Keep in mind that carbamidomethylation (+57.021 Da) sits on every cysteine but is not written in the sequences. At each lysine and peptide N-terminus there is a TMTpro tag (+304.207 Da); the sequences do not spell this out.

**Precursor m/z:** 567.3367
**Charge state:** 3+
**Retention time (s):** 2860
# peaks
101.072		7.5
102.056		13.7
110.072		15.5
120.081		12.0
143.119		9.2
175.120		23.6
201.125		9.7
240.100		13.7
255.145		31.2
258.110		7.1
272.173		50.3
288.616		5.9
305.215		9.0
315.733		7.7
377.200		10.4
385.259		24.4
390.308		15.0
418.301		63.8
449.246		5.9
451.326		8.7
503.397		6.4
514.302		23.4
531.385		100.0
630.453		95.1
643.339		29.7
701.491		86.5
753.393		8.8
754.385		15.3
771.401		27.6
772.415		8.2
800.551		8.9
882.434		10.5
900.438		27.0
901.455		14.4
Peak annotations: 175.120 = y1, 272.173 = y2, 385.259 = y3, 514.302 = y4, 643.339 = y5, 771.401 = y6, 900.438 = y7, 418.301 = b1, 531.385 = b2, 630.453 = b3, 701.491 = b4, 800.551 = b5, 255.145 = y2-NH3, 753.393 = y6-H2O, 754.385 = y6-NH3, 377.200 = y6-H2O++, 882.434 = y7-H2O, 390.308 = a1, 503.397 = a2, 240.100 = internal EQ-H2O, 258.110 = internal EQ, 101.072 = immonium Q, 102.056 = immonium E, 305.215 = whole tag
Possible identities: {"LIVAVEQEEIPR": "very high, 99%"}
PTMs: only the fixed ones
Formula: C70[13C]7H131N17[15N]2O23
Mass error: +2.5 ppm
Bonds covered: 11 of 11
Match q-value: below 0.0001
Protein match: L-2-hydroxyglutarate dehydrogenase, mitochondrial (L2hgdh, Q91YP0)
Taxon: Mus musculus
Neutral mass: 1698.988 Da

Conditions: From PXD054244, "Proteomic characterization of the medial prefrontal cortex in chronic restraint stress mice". Species of origin: Mus musculus. Experimental condition: material: medial prefrontal cortex. The peptides result from digestion with trypsin. Recorded on Orbitrap Fusion Lumos.